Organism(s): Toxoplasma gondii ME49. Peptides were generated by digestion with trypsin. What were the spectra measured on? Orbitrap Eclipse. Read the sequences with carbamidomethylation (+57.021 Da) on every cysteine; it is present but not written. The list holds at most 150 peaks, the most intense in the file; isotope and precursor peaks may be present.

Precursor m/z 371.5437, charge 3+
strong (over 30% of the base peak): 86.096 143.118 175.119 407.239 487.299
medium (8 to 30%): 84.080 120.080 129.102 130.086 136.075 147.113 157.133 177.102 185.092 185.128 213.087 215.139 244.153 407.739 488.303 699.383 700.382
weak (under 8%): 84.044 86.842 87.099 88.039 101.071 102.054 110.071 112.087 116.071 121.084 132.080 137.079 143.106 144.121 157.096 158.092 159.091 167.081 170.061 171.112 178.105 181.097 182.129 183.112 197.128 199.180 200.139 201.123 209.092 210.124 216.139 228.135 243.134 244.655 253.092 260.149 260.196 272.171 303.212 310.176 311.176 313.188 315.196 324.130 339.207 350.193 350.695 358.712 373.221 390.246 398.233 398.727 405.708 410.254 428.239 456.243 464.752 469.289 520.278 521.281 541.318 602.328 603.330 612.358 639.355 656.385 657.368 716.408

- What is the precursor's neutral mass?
  1111.609 Da, from (m/z − 1.00728) × 3.

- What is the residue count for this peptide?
  Residues: 10.

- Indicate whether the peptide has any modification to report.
  No.

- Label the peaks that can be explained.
    175.12 y1 +R
  315.20 y5^2+
  358.71 y6^2+ +S
  407.24 y7^2+ +P
  464.75 y8^2+ +D
  185.13 b2 +AL
  158.09 y1-NH3
  428.24 y3-NH3
  541.32 y4-NH3
  612.36 y5-NH3
  699.38 y6-NH3
  398.23 y7-H2O^2+
  398.73 y7-NH3^2+
  456.24 y8-NH3^2+
  157.13 a2
  157.10 int. PS-CO
  167.08 int. PS-H2O
  185.09 int. PS
  200.14 int. LN-CO
  213.09 int. DP
  228.14 int. LN
  639.36 int. PSALNR
  86.10 imm. L/I
  88.04 imm. D
  112.09 imm. R-NH3
  87.10 imm. L/I isotope
  407.74 y7^2+ isotope
  700.38 y6-NH3 isotope

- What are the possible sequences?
  - ALDPSALNRR [near certain, 99%]

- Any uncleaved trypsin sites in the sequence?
  1 missed: after R9.

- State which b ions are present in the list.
  b2.

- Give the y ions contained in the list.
  y1, y5, y6, y7 and y8.